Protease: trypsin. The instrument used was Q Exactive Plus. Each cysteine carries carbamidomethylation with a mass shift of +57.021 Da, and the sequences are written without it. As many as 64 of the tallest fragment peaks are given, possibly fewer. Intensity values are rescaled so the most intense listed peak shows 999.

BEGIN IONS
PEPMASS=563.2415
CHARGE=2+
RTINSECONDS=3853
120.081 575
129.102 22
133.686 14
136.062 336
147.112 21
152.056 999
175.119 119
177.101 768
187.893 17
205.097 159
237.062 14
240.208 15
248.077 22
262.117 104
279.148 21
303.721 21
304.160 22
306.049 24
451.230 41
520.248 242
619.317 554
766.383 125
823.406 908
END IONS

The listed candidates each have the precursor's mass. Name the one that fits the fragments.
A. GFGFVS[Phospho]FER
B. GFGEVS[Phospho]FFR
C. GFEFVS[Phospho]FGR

A: GFGFVS[Phospho]FER. b and y ions that find a matching peak: 5 for A, 3 for B and 2 for C.

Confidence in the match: 0.99
Fragment annotation: 120.08 imm F, 175.12 y1, 177.10 a2, 205.10 b2, 262.12 b3, 304.16 y2, 451.23 y3, 520.25 y4-98, 619.32 y5-98, 766.38 y6-98, 823.41 y7-98